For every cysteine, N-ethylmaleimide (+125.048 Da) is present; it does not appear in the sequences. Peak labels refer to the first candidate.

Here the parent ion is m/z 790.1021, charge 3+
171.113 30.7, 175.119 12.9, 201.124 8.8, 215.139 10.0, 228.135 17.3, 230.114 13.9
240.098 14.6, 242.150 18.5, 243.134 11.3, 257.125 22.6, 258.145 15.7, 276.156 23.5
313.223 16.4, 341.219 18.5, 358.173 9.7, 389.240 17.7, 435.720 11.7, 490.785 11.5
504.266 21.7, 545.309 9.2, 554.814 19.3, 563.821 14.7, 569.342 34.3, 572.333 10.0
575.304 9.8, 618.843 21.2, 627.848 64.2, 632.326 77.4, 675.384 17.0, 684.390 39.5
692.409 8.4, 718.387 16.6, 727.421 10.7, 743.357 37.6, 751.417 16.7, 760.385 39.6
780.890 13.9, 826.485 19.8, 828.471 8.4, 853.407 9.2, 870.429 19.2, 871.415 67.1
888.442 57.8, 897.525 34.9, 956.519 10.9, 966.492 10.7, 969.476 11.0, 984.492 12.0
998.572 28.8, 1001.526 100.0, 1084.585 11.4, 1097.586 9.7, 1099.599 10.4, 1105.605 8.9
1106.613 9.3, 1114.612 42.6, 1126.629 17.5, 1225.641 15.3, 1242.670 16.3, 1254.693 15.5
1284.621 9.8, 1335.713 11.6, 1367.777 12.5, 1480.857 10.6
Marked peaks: y2 +EK at 276.156, y3 +I at 389.240, y4 +D at 504.266, y5 +A at 575.304, y6 +G at 632.326, y7 +Q at 760.385, y8 +Q at 888.442, y9 +L at 1001.526, y10 +L at 1114.612, y11 +Q at 1242.670, y20(2+) at 1099.599, b2 +AV at 171.113, b3 +G at 228.135, b4 +L at 341.219, b8 at 826.485, b9 +A at 897.525, b10 +T at 998.572, b11 +Q at 1126.629, b11(2+) at 563.821, b12 +Q at 1254.693, b12(2+) at 627.848, b13 +L at 1367.777, b13(2+) at 684.390, b14 +L at 1480.857, y2-H2O at 258.145, y7-NH3 at 743.357, y8-H2O at 870.429, y8-NH3 at 871.415, y8-H2O(2+) at 435.720, y9-NH3 at 984.492, y10-NH3 at 1097.586, y11-NH3 at 1225.641, b10-H2O(2+) at 490.785, b11-H2O(2+) at 554.814, b12-H2O(2+) at 618.843, b13-H2O(2+) at 675.384, a4 at 313.223, int IE-CO at 215.139, int TQ at 230.114, int QL at 242.150, int IE at 243.134, int QQ at 257.125, int TQQ at 358.173
Assignment: AVGLKPM[Oxidation]LATQQLLQQGADIEK [0.99]
Calculated mass: 2367.2832 Da
Precursor error: +0.5 ppm
Species: Drosophila melanogaster
Residues whose order the peaks leave open: A1-V2, K5-L8, E21-K22

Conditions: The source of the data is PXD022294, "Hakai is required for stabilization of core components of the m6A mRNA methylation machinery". Species: Drosophila melanogaster. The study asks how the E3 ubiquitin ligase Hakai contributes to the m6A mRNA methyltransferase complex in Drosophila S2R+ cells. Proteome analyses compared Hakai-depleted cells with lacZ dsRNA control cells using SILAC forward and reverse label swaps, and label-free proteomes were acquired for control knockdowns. Recorded for this sample: strain: S2R+; material: cells; genotype: control knockdown (lacZ dsRNA). The protease here was trypsin. For these measurements the instrument was Q Exactive Plus and fragmentation was done by HCD.